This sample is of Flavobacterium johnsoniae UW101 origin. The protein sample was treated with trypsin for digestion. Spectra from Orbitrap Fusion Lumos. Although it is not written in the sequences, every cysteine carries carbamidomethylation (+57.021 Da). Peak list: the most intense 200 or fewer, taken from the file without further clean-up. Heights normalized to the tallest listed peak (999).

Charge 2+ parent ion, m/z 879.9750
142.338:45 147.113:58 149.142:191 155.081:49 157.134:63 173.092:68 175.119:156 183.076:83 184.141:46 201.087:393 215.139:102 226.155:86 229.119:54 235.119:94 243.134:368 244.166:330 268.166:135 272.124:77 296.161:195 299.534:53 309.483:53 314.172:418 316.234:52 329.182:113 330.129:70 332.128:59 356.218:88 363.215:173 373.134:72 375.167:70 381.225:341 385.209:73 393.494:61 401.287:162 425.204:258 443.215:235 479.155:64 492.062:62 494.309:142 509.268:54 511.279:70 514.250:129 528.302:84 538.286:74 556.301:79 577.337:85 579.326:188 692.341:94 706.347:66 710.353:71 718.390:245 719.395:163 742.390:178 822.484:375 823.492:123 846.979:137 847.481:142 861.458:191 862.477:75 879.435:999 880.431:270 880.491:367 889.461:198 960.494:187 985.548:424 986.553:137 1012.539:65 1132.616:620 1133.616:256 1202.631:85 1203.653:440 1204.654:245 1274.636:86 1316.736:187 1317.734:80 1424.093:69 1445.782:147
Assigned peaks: 1132.616: y10+, 1203.653: y11+, 985.548: y9+, 314.172: b3+, 201.087: b2+, 822.484: y8+, 243.134: IE internal, 381.225: y3+, 244.166: y2+, 425.204: b4-H2O+, 1133.616: y10+ M+1, 1204.654: y11+ M+1, 443.215: b4+, 296.161: b3-H2O+, 1316.736: y12+, 363.215: y3-H2O+, 1445.782: y13+, 494.309: y4+, 986.553: y9+ M+1, 823.492: y8+ M+1, 329.182: GATV internal, 215.139: IE-CO internal, 235.119: HP internal, 356.218: IEL internal, 226.155: y2-H2O+, 528.302: a5+, 183.076: b2-H2O+, 1317.734: y12+ M+1, 556.301: b5+, 538.286: b5-H2O+, 173.092: a2+, 147.113: y1+
Rank 1: EAIELAFYGATVIHPK [high, 99%]
Elemental formula: C83H127N19O23
Calculated mass: 1757.9352 Da
Protein match: Aspartokinase (Fjoh_0535, A5FMJ7)
Taxon: Flavobacterium johnsoniae